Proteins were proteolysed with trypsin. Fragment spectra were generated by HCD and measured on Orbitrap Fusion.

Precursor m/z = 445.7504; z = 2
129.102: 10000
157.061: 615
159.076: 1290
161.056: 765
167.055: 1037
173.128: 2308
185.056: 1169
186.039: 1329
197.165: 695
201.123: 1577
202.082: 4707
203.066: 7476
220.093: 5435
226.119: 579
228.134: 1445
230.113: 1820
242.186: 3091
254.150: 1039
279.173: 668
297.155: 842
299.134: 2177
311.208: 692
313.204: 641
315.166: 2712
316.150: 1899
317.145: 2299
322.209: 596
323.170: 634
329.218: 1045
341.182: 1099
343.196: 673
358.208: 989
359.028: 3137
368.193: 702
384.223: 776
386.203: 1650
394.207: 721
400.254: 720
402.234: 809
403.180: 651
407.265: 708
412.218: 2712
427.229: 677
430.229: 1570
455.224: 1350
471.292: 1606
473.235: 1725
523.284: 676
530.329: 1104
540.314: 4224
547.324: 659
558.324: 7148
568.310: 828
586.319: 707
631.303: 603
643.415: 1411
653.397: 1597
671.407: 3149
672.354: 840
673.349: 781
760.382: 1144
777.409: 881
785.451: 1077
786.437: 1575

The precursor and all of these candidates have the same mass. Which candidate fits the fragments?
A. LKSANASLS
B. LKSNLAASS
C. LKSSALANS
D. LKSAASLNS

D

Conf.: very high, 99%
Peaks accounted for: internal SA at 159.076; internal SL-28 at 173.128; internal SL at 201.123; y2-18 at 202.082; y2-17 at 203.066; y2 at 220.093; internal LN at 228.134; internal SAA at 230.113; b2 at 242.186; b3-18 at 311.208; y3-18 at 315.166; y3-17 at 316.150; internal SAAS at 317.145; b3 at 329.218; internal AASL at 343.196; internal KSAA at 358.208; b8-18^2+ at 384.223; internal ASLN at 386.203; b4 at 400.254; y4-17 at 403.180; b5 at 471.292; y5-18 at 473.235; a6 at 530.329; b6-18 at 540.314; b6 at 558.324; y7-18 at 631.303; a7 at 643.415; b7-18 at 653.397; b7 at 671.407; y8-17 at 760.382; y8 at 777.409; b8 at 785.451